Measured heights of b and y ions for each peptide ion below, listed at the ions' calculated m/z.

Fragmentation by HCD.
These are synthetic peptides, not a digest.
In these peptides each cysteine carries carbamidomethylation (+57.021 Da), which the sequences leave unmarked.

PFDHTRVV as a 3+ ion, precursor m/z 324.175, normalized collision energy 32
m_z = 118.086; h = 7; id = y1+
m_z = 217.155; h = 5; id = y2+
m_z = 245.128; h = 2; id = b2+
m_z = 249.111; h = 2; id = b4++
m_z = 306.185; h = 36; id = y5++
m_z = 360.155; h = 7; id = b3+
m_z = 363.698; h = 15; id = y6++
m_z = 373.256; h = 23; id = y3+
m_z = 377.685; h = 3; id = b6++
m_z = 437.233; h = 4; id = y7++
m_z = 474.303; h = 100; id = y4+
m_z = 497.214; h = 2; id = b4+
m_z = 611.362; h = 47; id = y5+
m_z = 726.389; h = 23; id = y6+

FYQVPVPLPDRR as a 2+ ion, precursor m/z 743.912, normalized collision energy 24
m_z = 175.119; h = 14; id = y1+
m_z = 311.139; h = 6; id = b2+
m_z = 331.220; h = 100; id = y2+
m_z = 377.222; h = 3; id = y6++
m_z = 439.198; h = 45; id = b3+
m_z = 475.283; h = 19; id = y8++
m_z = 524.817; h = 6; id = y9++
m_z = 538.266; h = 22; id = b4+
m_z = 543.300; h = 3; id = y4+
m_z = 588.846; h = 10; id = y10++
m_z = 635.319; h = 5; id = b5+
m_z = 670.378; h = 5; id = y11++
m_z = 734.387; h = 24; id = b6+
m_z = 753.437; h = 11; id = y6+
m_z = 944.524; h = 4; id = b8+
m_z = 949.558; h = 32; id = y8+
m_z = 1048.626; h = 2; id = y9+
m_z = 1156.604; h = 25; id = b10+
m_z = 1312.705; h = 7; id = b11+

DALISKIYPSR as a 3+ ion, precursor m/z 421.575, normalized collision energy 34
m_z = 175.119; h = 33; id = y1+
m_z = 180.106; h = 8; id = y3++
m_z = 187.071; h = 54; id = b2+
m_z = 261.637; h = 2; id = y4++
m_z = 262.151; h = 8; id = y2+
m_z = 300.155; h = 23; id = b3+
m_z = 314.687; h = 1; id = b6++
m_z = 359.204; h = 95; id = y3+
m_z = 382.227; h = 29; id = y6++
m_z = 413.239; h = 6; id = b4+
m_z = 425.743; h = 53; id = y7++
m_z = 482.285; h = 29; id = y8++
m_z = 500.271; h = 3; id = b5+
m_z = 522.267; h = 100; id = y4+
m_z = 538.827; h = 17; id = y9++
m_z = 574.345; h = 2; id = y10++
m_z = 628.366; h = 1; id = b6+
m_z = 635.351; h = 87; id = y5+
m_z = 741.451; h = 4; id = b7+
m_z = 763.446; h = 14; id = y6+
m_z = 850.478; h = 39; id = y7+
m_z = 963.562; h = 2; id = y8+

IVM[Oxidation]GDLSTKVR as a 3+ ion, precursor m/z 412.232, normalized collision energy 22
m_z = 175.119; h = 1; id = y1+
m_z = 201.645; h = 1; id = y3++
m_z = 213.160; h = 15; id = b2+
m_z = 252.169; h = 1; id = y4++
m_z = 274.187; h = 1; id = y2+
m_z = 295.685; h = 1; id = y5++
m_z = 352.227; h = 7; id = y6++
m_z = 360.195; h = 3; id = b3+
m_z = 402.282; h = 1; id = y3+
m_z = 409.740; h = 1; id = y7++
m_z = 417.217; h = 1; id = b4+
m_z = 438.251; h = 19; id = y8++
m_z = 503.330; h = 2; id = y4+
m_z = 511.769; h = 100; id = y9++
m_z = 561.303; h = 38; id = y10++
m_z = 590.362; h = 3; id = y5+
m_z = 645.328; h = 1; id = b6+
m_z = 703.446; h = 2; id = y6+
m_z = 818.473; h = 1; id = y7+
m_z = 875.495; h = 2; id = y8+
m_z = 1022.530; h = 1; id = y9+

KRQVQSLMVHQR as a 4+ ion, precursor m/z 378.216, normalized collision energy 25
m_z = 175.119; h = 34; id = y1+
m_z = 220.622; h = 46; id = y3++
m_z = 256.669; h = 10; id = b4++
m_z = 270.156; h = 17; id = y4++
m_z = 303.178; h = 58; id = y2+
m_z = 335.676; h = 26; id = y5++
m_z = 392.218; h = 24; id = y6++
m_z = 403.229; h = 18; id = b10+++
m_z = 420.756; h = 21; id = b7++
m_z = 435.734; h = 100; id = y7++
m_z = 440.236; h = 94; id = y3+
m_z = 461.254; h = 40; id = y11+++
m_z = 486.276; h = 30; id = b8++
m_z = 499.764; h = 12; id = y8++
m_z = 535.811; h = 14; id = b9++
m_z = 539.305; h = 34; id = y4+
m_z = 549.298; h = 8; id = y9++
m_z = 670.345; h = 29; id = y5+
m_z = 783.429; h = 6; id = y6+

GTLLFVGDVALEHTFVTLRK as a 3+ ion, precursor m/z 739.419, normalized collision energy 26
m_z = 159.076; h = 2; id = b2+
m_z = 272.160; h = 14; id = b3+
m_z = 303.214; h = 1; id = y2+
m_z = 385.245; h = 13; id = b4+
m_z = 501.298; h = 1; id = y8++
m_z = 517.346; h = 1; id = y4+
m_z = 532.313; h = 8; id = b5+
m_z = 565.819; h = 1; id = y9++
m_z = 616.414; h = 1; id = y5+
m_z = 622.362; h = 2; id = y10++
m_z = 631.381; h = 5; id = b6+
m_z = 657.880; h = 5; id = y11++
m_z = 707.414; h = 7; id = y12++
m_z = 727.388; h = 1; id = b14++
m_z = 763.482; h = 1; id = y6+
m_z = 764.928; h = 7; id = y13++
m_z = 793.438; h = 72; id = y14++
m_z = 842.973; h = 69; id = y15++
m_z = 864.530; h = 1; id = y7+
m_z = 916.507; h = 100; id = y16++
m_z = 973.049; h = 30; id = y17++
m_z = 973.535; h = 35; id = b10+
m_z = 1001.589; h = 2; id = y8+
m_z = 1029.591; h = 6; id = y18++
m_z = 1130.632; h = 2; id = y9+
m_z = 1243.716; h = 1; id = y10+
m_z = 1314.753; h = 1; id = y11+

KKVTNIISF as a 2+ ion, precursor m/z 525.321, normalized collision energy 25
m_z = 166.086; h = 24; id = y1+
m_z = 253.118; h = 100; id = y2+
m_z = 257.197; h = 2; id = b2+
m_z = 342.724; h = 13; id = b6++
m_z = 356.266; h = 5; id = b3+
m_z = 366.202; h = 7; id = y3+
m_z = 399.266; h = 20; id = b7++
m_z = 442.782; h = 23; id = b8++
m_z = 457.313; h = 3; id = b4+
m_z = 479.286; h = 1; id = y4+
m_z = 571.356; h = 3; id = b5+
m_z = 593.329; h = 1; id = y5+
m_z = 684.440; h = 37; id = b6+
m_z = 694.377; h = 1; id = y6+
m_z = 793.445; h = 1; id = y7+
m_z = 797.524; h = 74; id = b7+
m_z = 884.556; h = 13; id = b8+
m_z = 921.540; h = 2; id = y8+